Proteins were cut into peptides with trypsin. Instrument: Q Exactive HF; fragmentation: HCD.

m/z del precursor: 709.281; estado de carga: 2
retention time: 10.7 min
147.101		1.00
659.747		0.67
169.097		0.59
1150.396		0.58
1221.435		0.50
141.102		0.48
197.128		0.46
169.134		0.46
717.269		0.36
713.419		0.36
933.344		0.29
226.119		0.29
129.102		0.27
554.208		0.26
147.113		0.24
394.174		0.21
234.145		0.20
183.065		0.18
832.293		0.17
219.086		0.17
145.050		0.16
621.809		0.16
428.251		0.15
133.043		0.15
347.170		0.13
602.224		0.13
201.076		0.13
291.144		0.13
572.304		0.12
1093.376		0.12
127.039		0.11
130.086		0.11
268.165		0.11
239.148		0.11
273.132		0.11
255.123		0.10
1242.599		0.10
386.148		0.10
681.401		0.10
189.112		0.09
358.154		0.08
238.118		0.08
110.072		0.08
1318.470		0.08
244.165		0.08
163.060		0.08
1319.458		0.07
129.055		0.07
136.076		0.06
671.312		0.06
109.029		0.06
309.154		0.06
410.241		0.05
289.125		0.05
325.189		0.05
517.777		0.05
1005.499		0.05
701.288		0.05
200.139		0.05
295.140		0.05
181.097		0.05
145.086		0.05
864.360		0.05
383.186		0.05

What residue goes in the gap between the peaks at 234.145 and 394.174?
Gap of 160.029 observed, consistent with residue mass 160.031 for cysteine (C) with carbamidomethylation.

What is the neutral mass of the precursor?
1416.547 Da, calculated as (m/z − 1.00728) × 2.

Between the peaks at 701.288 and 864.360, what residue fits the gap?
A gap of 163.072 fits tyrosine (Y), residue mass 163.063.

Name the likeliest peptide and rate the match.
{"VPAGC(+57.02)TDYC(+57.02)C(+57.02)SK": "99%"}

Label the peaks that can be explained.
  147.113 y1
  234.145 y2
  394.174 y3
  554.208 y4
  717.269 y5
  832.293 y6
  933.344 y7
  1093.376 y8
  1150.396 y9
  1221.435 y10
  659.747 y11++
  197.128 b2
  268.165 b3
  325.189 b4
  701.288 b7
  864.360 b8
  129.102 y1-H2O
  130.086 y1-NH3
  169.134 a2
  141.102 internal PA-CO
  169.097 internal PA
  226.119 internal PAG
  386.148 internal PAGC(+57.02)
  602.224 internal PAGC(+57.02)TD
  133.043 imm. C(cam)
  136.076 imm. Y

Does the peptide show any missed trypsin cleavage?
None.